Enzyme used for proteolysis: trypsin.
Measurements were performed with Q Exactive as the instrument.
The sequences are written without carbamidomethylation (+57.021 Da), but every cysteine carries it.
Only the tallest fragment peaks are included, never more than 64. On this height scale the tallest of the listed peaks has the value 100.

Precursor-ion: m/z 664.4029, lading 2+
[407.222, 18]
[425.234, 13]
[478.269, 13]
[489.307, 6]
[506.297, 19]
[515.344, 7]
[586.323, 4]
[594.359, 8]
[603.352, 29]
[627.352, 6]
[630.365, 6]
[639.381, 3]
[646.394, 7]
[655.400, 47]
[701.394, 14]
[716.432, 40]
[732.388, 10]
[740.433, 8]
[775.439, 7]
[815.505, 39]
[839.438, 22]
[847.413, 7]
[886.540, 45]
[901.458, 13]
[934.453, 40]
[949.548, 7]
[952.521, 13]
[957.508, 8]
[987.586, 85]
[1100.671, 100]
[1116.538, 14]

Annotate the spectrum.
489.307 [y4], 603.352 [y5], 716.432 [y6], 815.505 [y7], 886.540 [y8], 987.586 [y9], 1100.671 [y10], 586.323 [y5-NH3], 594.359 [b6-H2O], 949.548 [b9-H2O], 655.400 [precursor-H2O 2+]

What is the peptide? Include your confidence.
QVITAVLNQITK (99%)

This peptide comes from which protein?
DNA-directed RNA polymerase I subunit 1 (NRPA1, Q9SVY0), residues 719 to 730; the same sequence is also encoded elsewhere (other genes: 3).

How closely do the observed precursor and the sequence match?
Theoretical m/z = 664.4008, thus error = +3.1 ppm.